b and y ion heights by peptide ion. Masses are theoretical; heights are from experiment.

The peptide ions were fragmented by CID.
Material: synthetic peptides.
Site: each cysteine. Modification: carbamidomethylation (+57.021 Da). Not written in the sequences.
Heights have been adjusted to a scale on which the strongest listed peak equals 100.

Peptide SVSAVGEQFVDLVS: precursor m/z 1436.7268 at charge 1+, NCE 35
<peaks>
1331.68		100 <b13>
1232.62		49 <b12>
1119.53		14 <b11>
1004.50		10 <b10>
905.44		7 <b9>
758.37		3 <b8>
1250.63		3 <y12>
807.42		2 <y7>
1092.56		2 <y10>
630.31		2 <b7>
993.49		1 <y9>
1163.59		1 <y11>
444.25		1 <b5>
1349.69		1 <y13>
936.47		1 <y8>
501.27		1 <b6>
532.30		1 <y5>
679.37		1 <y6>
</peaks>

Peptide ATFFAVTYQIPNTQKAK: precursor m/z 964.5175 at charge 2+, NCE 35
<peaks>
786.45		100 <y7>
1291.70		59 <y11>
899.53		41 <y8>
1190.65		34 <y10>
1142.59		26 <b10>
1027.59		22 <y9>
1390.77		19 <y12>
901.45		13 <b8>
1029.50		10 <b9>
637.33		8 <b6>
1461.81		8 <y13>
878.48		8 <y15++>
538.27		8 <b5>
731.41		7 <y13++>
855.95		7 <b15++>
891.46		7 <b16++>
738.38		6 <b7>
804.94		6 <y14++>
689.39		5 <y6>
1781.92		4 <b16>
467.23		4 <b4>
695.89		4 <y12++>
1454.73		3 <b13>
575.35		3 <y5>
474.30		3 <y4>
346.24		3 <y3>
1582.79		2 <b14>
514.30		2 <y9++>
646.35		2 <y11++>
1239.64		2 <b11>
450.27		2 <y8++>
1608.87		2 <y14>
1710.89		1 <b15>
</peaks>

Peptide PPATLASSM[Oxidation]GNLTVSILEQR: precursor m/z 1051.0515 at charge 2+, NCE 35
<peaks>
745.42		100 <y6>
945.54		53 <y8>
1229.68		47 <y11>
545.30		35 <y4>
1043.48		34 <b11>
1550.78		30 <y14>
844.49		30 <y7>
1356.68		23 <b14>
1621.82		23 <y15>
1463.75		19 <y13>
551.32		17 <b6>
1376.72		17 <y12>
658.39		15 <y5>
638.35		14 <b7>
432.22		12 <y3>
918.48		12 <y17++>
1156.57		12 <b12>
725.38		11 <b8>
480.28		11 <b5>
1058.62		11 <y9>
1172.66		11 <y10>
367.20		10 <b4>
1734.91		9 <y16>
872.42		9 <b9>
303.18		8 <y2>
1257.61		7 <b13>
1556.80		6 <b16>
1835.95		5 <y17>
929.44		5 <b10>
954.00		5 <y18++>
1798.93		5 <b18>
1669.88		4 <b17>
811.41		3 <y15++>
1443.71		2 <b15>
732.38		2 <y13++>
1926.98		2 <b19>
1906.99		1 <y18>
775.90		1 <y14++>
615.35		1 <y11++>
</peaks>

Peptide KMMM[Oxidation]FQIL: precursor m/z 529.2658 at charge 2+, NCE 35
<peaks>
463.72		100 <b7++>
813.35		54 <b6>
926.43		52 <b7>
520.31		25 <y4>
798.39		25 <y6>
245.19		19 <y2>
407.18		15 <b6++>
538.22		9 <b4>
685.29		7 <b5>
667.35		5 <y5>
391.18		4 <b3>
373.24		4 <y3>
260.14		1 <b2>
929.43		1 <y7>
269.61		1 <b4++>
</peaks>

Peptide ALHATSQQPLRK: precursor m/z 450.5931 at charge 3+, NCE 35
<peaks>
514.80		100 <y9++>
583.33		90 <y10++>
513.35		83 <y4>
322.19		25 <b3>
479.28		21 <y8++>
602.33		18 <b11++>
355.19		17 <b7++>
257.18		16 <y4++>
393.22		14 <b4>
419.21		14 <b8++>
709.36		8 <b7>
428.75		8 <y7++>
641.41		8 <y5>
385.24		7 <y6++>
185.13		6 <b2>
494.27		5 <b5>
197.12		5 <b4++>
416.30		5 <y3>
837.42		4 <b8>
581.30		4 <b6>
303.21		2 <y2>
291.16		1 <b6++>
321.21		1 <y5++>
639.87		1 <y11++>
147.11		1 <y1>
957.55		1 <y8>
524.28		1 <b10++>
208.65		1 <y3++>
769.47		1 <y6>
</peaks>

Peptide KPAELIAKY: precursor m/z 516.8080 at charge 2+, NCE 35
<peaks>
723.44		100 <b7>
652.40		42 <b6>
904.51		42 <y8>
426.23		29 <b4>
426.27		29 <b8++>
851.53		26 <b8>
452.76		21 <y8++>
310.18		17 <y2>
182.08		14 <y1>
807.46		12 <y7>
381.21		11 <y3>
494.30		10 <y4>
607.38		8 <y5>
539.32		7 <b5>
226.15		7 <b2>
736.42		6 <y6>
362.22		2 <b7++>
297.19		1 <b3>
404.23		1 <y7++>
368.72		1 <y6++>
270.16		1 <b5++>
326.71		1 <b6++>
304.19		1 <y5++>
</peaks>

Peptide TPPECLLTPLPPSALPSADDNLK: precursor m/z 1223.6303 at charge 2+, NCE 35
<peaks>
1534.81		100 <y15>
1324.67		91 <y13>
1122.59		41 <b10>
859.42		36 <y8>
1635.86		34 <y16>
1587.85		29 <b15>
912.45		26 <b8>
811.40		20 <b7>
1124.58		10 <y21++>
1173.11		8 <y22++>
1748.94		7 <y17>
972.50		7 <y9>
1862.03		5 <y18>
1130.57		5 <y11>
1437.76		4 <y14>
1043.54		4 <y10>
1474.76		4 <b14>
698.32		3 <b6>
489.27		3 <y4>
762.36		2 <y7>
1957.99		2 <b19>
585.23		2 <b5>
1684.90		2 <b16>
1227.62		2 <y12>
1403.72		1 <b13>
604.29		1 <y5>
1842.97		1 <b18>
1011.53		1 <y19++>
1771.93		1 <b17>
874.98		1 <y17++>
931.52		1 <y18++>
1316.69		1 <b12>
425.20		1 <b4>
</peaks>

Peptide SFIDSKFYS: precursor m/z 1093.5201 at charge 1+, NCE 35
<peaks>
988.48		100 <b8>
825.41		71 <b7>
678.35		15 <b6>
631.31		14 <y5>
550.25		12 <b5>
463.22		6 <b4>
544.28		6 <y4>
746.34		5 <y6>
859.42		3 <y7>
1006.49		2 <y8>
348.19		1 <b3>
416.18		1 <y3>
</peaks>

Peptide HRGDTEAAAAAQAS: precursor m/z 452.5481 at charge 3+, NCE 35
<peaks>
590.28		100 <b12++>
419.69		33 <b8++>
625.80		32 <b13++>
384.18		19 <b7++>
490.73		16 <b10++>
526.25		13 <b11++>
348.66		9 <b6++>
351.19		9 <b3>
177.09		8 <y2>
455.21		7 <b9++>
696.31		2 <b6>
305.15		2 <y3>
376.18		2 <y4>
233.61		2 <b4++>
518.26		2 <y6>
284.14		1 <b5++>
767.34		1 <b7>
838.38		1 <b8>
466.22		1 <b4>
567.26		1 <b5>
294.17		1 <b2>
909.42		1 <b9>
789.37		1 <y9>
176.10		1 <b3++>
660.33		1 <y8>
890.42		1 <y10>
1051.49		1 <b11>
147.59		1 <b2++>
980.45		1 <b10>
</peaks>

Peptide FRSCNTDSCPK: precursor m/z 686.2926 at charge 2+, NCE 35
<peaks>
881.36		100 <b7>
491.19		71 <y8++>
491.23		71 <y4>
1128.42		38 <b9>
244.17		23 <y2>
665.28		14 <b5>
1068.41		11 <y9>
968.39		8 <b8>
606.26		6 <y5>
404.20		5 <y3>
821.35		3 <y7>
707.30		3 <y6>
766.33		3 <b6>
612.76		2 <y10++>
613.24		2 <b10++>
304.18		2 <b2>
981.38		1 <y8>
391.21		1 <b3>
484.70		1 <b8++>
383.67		1 <b6++>
</peaks>

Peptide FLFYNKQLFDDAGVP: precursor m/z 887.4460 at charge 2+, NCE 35
<peaks>
829.91		100 <b14++>
780.38		25 <b13++>
813.43		3 <b6>
1054.57		3 <b8>
751.87		3 <b12++>
941.49		2 <b7>
1201.64		2 <b9>
1658.82		1 <b14>
458.22		1 <y5>
685.33		1 <b5>
1316.67		1 <b10>
408.23		1 <b3>
1559.75		1 <b13>
571.29		1 <b4>
757.37		1 <y13++>
720.32		1 <y7>
1089.56		1 <y10>
1431.69		1 <b11>
716.35		1 <b11++>
343.20		1 <y4>
1502.73		1 <b12>
833.40		1 <y8>
1513.73		1 <y13>
1203.60		1 <y11>
1366.66		1 <y12>
573.25		1 <y6>
601.32		1 <b9++>
272.16		1 <y3>
961.46		1 <y9>
545.28		1 <y10++>
261.16		1 <b2>
683.84		1 <y12++>
471.25		1 <b7++>
1626.82		1 <y14>
602.30		1 <y11++>
</peaks>

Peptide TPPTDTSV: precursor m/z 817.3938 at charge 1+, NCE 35
<peaks>
619.29		100 <y6>
512.24		52 <b5>
716.35		47 <y7>
700.31		31 <b7>
613.28		30 <b6>
397.21		10 <b4>
296.16		7 <b3>
421.19		3 <y4>
522.24		1 <y5>
306.17		1 <y3>
</peaks>

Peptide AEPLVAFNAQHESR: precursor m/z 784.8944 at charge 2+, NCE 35
<peaks>
684.85		100 <y12++>
1059.50		41 <y9>
988.46		21 <y8>
841.39		11 <y7>
1158.57		10 <y10>
528.25		8 <y4>
727.35		7 <y6>
656.31		6 <y5>
581.33		6 <b6>
728.40		5 <b7>
1307.64		5 <b12>
579.79		5 <y10++>
510.29		5 <b5>
411.22		3 <b4>
842.44		3 <b8>
1178.60		3 <b11>
391.19		3 <y3>
1368.70		2 <y12>
262.15		2 <y2>
1041.54		2 <b10>
749.38		2 <y13++>
421.20		2 <y7++>
913.48		2 <b9>
530.25		2 <y9++>
298.14		1 <b3>
1271.65		1 <y11>
1394.67		1 <b13>
636.33		1 <y11++>
697.84		1 <b13++>
</peaks>